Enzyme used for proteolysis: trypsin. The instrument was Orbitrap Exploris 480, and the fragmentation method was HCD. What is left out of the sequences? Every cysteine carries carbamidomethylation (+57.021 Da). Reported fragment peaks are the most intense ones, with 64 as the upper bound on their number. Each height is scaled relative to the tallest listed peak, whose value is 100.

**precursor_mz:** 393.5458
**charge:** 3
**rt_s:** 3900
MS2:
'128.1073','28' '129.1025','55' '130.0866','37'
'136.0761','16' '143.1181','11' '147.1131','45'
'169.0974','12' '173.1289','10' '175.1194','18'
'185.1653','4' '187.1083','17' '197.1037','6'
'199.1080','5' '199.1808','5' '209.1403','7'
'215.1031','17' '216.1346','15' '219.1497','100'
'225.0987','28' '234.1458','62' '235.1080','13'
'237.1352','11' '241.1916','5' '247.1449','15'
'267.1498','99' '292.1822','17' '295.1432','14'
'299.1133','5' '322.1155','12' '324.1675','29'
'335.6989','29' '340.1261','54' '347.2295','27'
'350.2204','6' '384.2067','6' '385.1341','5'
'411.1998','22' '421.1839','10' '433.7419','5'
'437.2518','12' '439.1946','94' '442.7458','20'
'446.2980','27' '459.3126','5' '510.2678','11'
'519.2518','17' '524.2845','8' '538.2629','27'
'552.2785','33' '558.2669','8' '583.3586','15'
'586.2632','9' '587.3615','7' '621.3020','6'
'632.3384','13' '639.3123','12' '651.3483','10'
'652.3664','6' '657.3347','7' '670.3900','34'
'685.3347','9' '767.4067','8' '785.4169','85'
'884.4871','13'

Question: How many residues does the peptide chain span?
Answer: 10 residues.

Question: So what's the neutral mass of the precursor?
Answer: Subtract 1.00728 from the m/z and multiply the result by 3: 1177.616 Da.

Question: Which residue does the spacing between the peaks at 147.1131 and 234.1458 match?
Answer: That is a gap of 87.0327, so it matches serine (S) (residue mass 87.0320).

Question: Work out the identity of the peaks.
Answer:
m/z 129.1025: y1-H2O+
m/z 130.0866: y1-NH3+
m/z 147.1131: y1+
m/z 187.1083: internal VD-CO
m/z 197.1037: internal SH-CO
m/z 209.1403: internal HV-CO
m/z 215.1031: internal VD
m/z 216.1346: y2-H2O+
m/z 219.1497: internal FV-CO
m/z 225.0987: internal SH
m/z 234.1458: y2+
m/z 237.1352: internal HV
m/z 247.1449: internal FV
m/z 267.1498: a2+
m/z 292.1822: y5++
m/z 295.1432: b2+
m/z 322.1155: internal DSH-H2O
m/z 324.1675: internal SHV
m/z 335.6989: y6++
m/z 340.1261: internal DSH
m/z 347.2295: y3+
m/z 350.2204: internal HVI
m/z 384.2067: y7-H2O++
m/z 433.7419: y8-H2O++
m/z 437.2518: internal SHVI
m/z 439.1946: internal VDSH
m/z 442.7458: y8++
m/z 446.2980: y4+
m/z 583.3586: y5+
m/z 670.3900: y6+
m/z 767.4067: y7-H2O+
m/z 785.4169: y7+
m/z 884.4871: y8+

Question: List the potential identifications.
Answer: FFVDSHVISK (very high, 99%)